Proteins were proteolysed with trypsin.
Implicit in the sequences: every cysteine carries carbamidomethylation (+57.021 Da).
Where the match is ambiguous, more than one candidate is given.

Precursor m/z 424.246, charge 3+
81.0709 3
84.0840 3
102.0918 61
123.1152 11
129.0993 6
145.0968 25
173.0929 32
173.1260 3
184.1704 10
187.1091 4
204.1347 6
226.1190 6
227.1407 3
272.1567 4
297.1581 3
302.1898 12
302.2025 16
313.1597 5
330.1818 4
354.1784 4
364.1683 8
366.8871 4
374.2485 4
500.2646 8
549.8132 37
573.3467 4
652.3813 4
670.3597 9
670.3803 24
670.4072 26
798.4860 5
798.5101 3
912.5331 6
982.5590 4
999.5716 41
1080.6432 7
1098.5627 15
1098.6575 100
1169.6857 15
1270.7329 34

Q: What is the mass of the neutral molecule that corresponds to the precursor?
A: (m/z − 1.00728) × 3 = 1269.716 Da.

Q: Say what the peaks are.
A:
imm K-NH3 84.0840
a2+ 145.0968
b2+ 173.0929
y2-NH3+ 187.1091
y2+ 204.1347
b3+ 272.1567
internal-PAQ 297.1581
internal-SNK 330.1818
internal-PAQG 354.1784
y11+++ 366.8871
y4+ 374.2485
y10++ 500.2646
y11++ 549.8132
y6+ 573.3467
y7+ 670.3803
y8+ 798.4860
y9+ 912.5331
y10-NH3+ 982.5590
y10+ 999.5716
y11-H2O+ 1080.6432
y11+ 1098.6575
y12+ 1169.6857
precursor+ 1270.7329

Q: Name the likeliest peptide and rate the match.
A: TAVSNKPAQGIGK
Estimated confidence: 99%